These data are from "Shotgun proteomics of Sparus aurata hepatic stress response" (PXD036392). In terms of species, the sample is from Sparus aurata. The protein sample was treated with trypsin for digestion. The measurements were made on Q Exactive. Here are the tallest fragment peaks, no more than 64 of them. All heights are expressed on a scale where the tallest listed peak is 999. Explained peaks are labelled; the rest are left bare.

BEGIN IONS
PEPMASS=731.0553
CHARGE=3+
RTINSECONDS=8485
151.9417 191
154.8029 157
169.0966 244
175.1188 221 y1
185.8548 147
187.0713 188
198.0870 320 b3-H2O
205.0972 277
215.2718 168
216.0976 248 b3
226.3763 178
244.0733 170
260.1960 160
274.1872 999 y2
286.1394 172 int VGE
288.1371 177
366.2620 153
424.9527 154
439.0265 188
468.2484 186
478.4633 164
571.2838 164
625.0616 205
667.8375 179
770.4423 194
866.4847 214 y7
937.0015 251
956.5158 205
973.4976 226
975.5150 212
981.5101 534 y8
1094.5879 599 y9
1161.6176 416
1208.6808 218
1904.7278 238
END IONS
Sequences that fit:
* GSAANVGEVAQLLDQLHVDVR [high]
Mods: none
Formula: C93H155N29O32
Monoisotopic mass: 2190.1393 Da
Intensity explained: 38%
Bonds covered: 6 of 20
Taxon: Sparus aurata
Neutral mass: 2190.144 Da
Order taken from the database: G1-A3, A4-L12, Q15-D19